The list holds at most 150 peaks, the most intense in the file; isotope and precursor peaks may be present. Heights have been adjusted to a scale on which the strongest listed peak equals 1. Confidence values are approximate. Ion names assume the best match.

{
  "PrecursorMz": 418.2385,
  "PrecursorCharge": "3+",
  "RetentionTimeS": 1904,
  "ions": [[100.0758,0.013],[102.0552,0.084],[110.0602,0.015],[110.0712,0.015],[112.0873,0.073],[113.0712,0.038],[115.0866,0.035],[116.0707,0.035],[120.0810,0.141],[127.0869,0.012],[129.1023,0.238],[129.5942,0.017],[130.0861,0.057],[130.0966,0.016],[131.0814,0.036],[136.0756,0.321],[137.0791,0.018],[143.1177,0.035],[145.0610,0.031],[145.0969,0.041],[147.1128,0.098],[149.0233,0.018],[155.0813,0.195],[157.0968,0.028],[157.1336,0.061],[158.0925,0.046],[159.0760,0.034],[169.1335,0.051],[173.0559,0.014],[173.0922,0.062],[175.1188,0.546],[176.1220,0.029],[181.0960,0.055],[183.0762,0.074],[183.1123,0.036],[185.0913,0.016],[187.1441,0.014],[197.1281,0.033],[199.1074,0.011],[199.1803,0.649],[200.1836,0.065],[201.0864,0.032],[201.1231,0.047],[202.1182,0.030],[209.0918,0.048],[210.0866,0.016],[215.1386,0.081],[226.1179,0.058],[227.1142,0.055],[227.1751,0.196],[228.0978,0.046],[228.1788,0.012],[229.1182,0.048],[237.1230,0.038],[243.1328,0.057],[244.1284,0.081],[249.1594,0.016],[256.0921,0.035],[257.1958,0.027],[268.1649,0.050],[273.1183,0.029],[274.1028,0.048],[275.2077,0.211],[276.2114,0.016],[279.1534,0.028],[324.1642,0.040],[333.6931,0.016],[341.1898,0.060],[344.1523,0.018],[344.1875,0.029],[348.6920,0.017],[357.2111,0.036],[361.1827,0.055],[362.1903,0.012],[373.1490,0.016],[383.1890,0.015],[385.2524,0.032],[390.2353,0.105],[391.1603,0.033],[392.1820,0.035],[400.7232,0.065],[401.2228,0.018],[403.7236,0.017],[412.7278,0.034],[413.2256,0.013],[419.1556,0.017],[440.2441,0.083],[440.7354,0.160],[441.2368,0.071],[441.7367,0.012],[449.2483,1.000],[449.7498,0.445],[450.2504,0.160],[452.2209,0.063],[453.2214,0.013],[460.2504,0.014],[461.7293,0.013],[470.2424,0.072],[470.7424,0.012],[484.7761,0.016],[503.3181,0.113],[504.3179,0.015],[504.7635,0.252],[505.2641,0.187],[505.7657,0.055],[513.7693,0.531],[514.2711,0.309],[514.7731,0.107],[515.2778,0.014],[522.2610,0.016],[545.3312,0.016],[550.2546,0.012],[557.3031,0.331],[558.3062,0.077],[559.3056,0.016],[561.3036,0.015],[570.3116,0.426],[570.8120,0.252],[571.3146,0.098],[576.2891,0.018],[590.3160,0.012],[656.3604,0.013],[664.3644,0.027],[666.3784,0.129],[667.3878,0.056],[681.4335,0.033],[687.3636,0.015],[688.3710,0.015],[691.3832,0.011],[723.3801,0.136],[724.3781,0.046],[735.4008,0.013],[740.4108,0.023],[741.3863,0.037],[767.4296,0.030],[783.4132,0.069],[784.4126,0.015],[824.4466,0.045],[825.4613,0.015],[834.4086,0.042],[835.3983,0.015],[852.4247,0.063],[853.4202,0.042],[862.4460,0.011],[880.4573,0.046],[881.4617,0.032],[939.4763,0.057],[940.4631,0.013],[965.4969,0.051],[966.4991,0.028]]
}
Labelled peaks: 175.1188 (y1 +R) | 361.1827 (y3 +AD) | 181.0960 (y3++) | 460.2504 (y4 +V) | 557.3031 (y5 +P) | 279.1534 (y5++) | 400.7232 (y7++ +SR) | 449.2483 (y8++ +P) | 513.7693 (y9++ +E) | 570.3116 (y10++ +L) | 227.1751 (b2 +LL) | 158.0925 (y1-NH3) | 273.1183 (y2-NH3) | 344.1523 (y3-NH3) | 348.6920 (y6-NH3++) | 783.4132 (y7-NH3) | 880.4573 (y8-NH3) | 440.2441 (y8-H2O++) | 440.7354 (y8-NH3++) | 504.7635 (y9-H2O++) | 561.3036 (y10-H2O++) | 199.1803 (a2) | 157.0968 (int. PS-CO) | 169.1335 (int. PV-CO) | 185.0913 (int. PS) | 197.1281 (int. PV) | 215.1386 (int. LE-CO) | 243.1328 (int. LE) | 268.1649 (int. PVA) | 383.1890 (int. PVAD) | 102.0552 (immonium E) | 112.0873 (immonium R-NH3) | 176.1220 (y1 isotope) | 200.1836 (a2 isotope) | 228.1788 (b2 isotope) | 401.2228 (y7++ isotope) | 441.2368 (y8-NH3++ isotope) | 441.7367 (y8-NH3++ 2nd isotope) | 449.7498 (y8++ isotope) | 450.2504 (y8++ 2nd isotope) | 505.2641 (y9-H2O++ isotope) | 505.7657 (y9-H2O++ 2nd isotope) | 514.2711 (y9++ isotope) | 514.7731 (y9++ 2nd isotope) | 515.2778 (y9++ 3rd isotope) | 558.3062 (y5 isotope) | 559.3056 (y5 2nd isotope) | 570.8120 (y10++ isotope) | 571.3146 (y10++ 2nd isotope) | 784.4126 (y7-NH3 isotope) | 881.4617 (y8-NH3 isotope)
Sequence: LLEPSRPVADR
Est. probability: 0.99
Elemental formula: C54H93N17O17
Explained intensity: 62%
Protein: FI07923p (Karybeta3, Q9VN44)
Protein positions: 872-882
Precursor neutral mass: 1251.694 Da
Order not fixed by the main ion series: S5-R6, A9-D10

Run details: The sample under study is from Drosophila melanogaster. Proteolytic enzyme: trypsin. MS instrument: Q Exactive | fragmentation: HCD.